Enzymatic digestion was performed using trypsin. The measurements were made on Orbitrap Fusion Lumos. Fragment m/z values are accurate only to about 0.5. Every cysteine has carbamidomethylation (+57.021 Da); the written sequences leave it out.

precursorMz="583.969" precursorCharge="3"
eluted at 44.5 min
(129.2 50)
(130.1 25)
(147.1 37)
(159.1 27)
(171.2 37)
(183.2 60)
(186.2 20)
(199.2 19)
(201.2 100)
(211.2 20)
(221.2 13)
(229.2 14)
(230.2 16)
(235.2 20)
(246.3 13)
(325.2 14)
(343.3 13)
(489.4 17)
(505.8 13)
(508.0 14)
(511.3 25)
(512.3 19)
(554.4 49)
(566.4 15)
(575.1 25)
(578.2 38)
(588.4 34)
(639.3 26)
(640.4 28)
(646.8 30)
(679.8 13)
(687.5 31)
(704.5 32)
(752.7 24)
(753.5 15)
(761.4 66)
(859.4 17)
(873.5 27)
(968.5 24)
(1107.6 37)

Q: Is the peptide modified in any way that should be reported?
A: No, nothing to report.

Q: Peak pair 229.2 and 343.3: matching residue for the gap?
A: The interval measures 114.1 and matches asparagine (N), residue mass 114.0.

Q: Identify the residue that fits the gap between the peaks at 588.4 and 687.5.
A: The spacing comes out at 99.1. That corresponds to valine (V), residue mass 99.1.

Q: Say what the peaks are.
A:
* 147.1 = y1 +K
* 246.3 = y2 +V
* 489.4 = y4 +DQ
* 588.4 = y5 +V
* 687.5 = y6 +V
* 873.5 = y7 +W
* 505.8 = y8^2 +H
* 1107.6 = y9 +P
* 554.4 = y9^2
* 646.8 = y11^2 +GK
* 704.5 = y12^2 +D
* 761.4 = y13^2 +N
* 508.0 = y13^3
* 229.2 = b2 +EV
* 343.3 = b3 +N
* 129.2 = y1-H2O
* 211.2 = b2-H2O
* 325.2 = b3-H2O
* 859.4 = b8-H2O
* 679.8 = b12-H2O^2
* 201.2 = a2
* 578.2 = precursor-H2O^3
* 159.1 = imm W

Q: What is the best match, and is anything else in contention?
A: {"EVNDGKPHWVVDQVK": "firm"}

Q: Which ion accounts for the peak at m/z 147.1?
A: m/z 147.1 is due to y1, that is, the last residue (K), charge 1+.

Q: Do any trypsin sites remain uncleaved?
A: None.

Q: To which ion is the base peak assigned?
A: The signal at m/z 201.2 corresponds to a2, namely the first 2 residues (EV), charge 1+, minus CO.